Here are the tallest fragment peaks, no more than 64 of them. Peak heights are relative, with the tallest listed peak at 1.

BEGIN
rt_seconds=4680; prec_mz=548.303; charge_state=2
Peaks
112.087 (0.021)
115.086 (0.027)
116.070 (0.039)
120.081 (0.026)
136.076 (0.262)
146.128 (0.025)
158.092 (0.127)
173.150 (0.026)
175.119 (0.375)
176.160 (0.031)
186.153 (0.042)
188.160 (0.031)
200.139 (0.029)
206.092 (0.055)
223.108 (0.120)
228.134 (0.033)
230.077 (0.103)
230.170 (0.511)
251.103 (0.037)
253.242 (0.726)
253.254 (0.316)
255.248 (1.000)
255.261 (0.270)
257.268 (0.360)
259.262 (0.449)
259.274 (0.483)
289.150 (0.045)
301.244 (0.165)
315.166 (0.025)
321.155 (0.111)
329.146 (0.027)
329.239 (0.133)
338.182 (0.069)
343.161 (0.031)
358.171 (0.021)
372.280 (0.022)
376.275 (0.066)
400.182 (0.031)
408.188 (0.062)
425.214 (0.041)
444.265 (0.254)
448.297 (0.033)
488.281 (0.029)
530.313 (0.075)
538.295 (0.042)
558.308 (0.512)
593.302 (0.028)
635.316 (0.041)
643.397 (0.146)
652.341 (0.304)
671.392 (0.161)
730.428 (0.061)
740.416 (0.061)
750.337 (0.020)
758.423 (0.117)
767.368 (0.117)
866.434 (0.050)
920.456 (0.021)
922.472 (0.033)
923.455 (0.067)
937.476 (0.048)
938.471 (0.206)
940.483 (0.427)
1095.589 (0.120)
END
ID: [+229.1629]-VDNLSYR
Certainty: 99%
Modifications: a TMT 6/10/11-plex tag on the N-terminus | Elemental formula: C45[13C]4H79N12[15N]O15 | Calculated monoisotopic mass: 1094.5923 Da | Intensity explained: 41% | Cleavages seen: 6 of 6 | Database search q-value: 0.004 | Protein match: Splicing factor, arginine/serine-rich 2 (MGAL_10B030242, A0A8B6D9Q5) | Residues: 18-24 | Species: Mytilus galloprovincialis
Explained peaks: 558.31 b3; 230.17 whole tag; 175.12 y1; 652.34 y5; 136.08 Imm-Y; 444.27 b2; 301.24 a1; 671.39 b4; 643.40 a4; 329.24 b1; 158.09 y1-NH3; 767.37 y6; 758.42 b5; 321.16 y2-NH3; 530.31 a3; 338.18 y2; 408.19 y3-NH3; 730.43 a5; 740.42 b5-H2O; 538.30 y4; 635.32 y5-NH3; 425.21 y3; 343.16 internal-DNL; 315.17 internal-NLS; 112.09 Imm-R-NH3; 750.34 y6-NH3

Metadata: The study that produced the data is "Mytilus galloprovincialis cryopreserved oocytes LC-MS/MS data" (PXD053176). Species of origin: Mytilus galloprovincialis. Sample details: material: oocytes; multiplexed conditions: seawater control, DMSO 1.5 M, ethylene glycol 1.5 M, each cryoprotectant with flash freezing or monitored slow freezing; fraction: 3. The peptides come from proteins digested with trypsin. Instrument | LTQ Orbitrap Elite.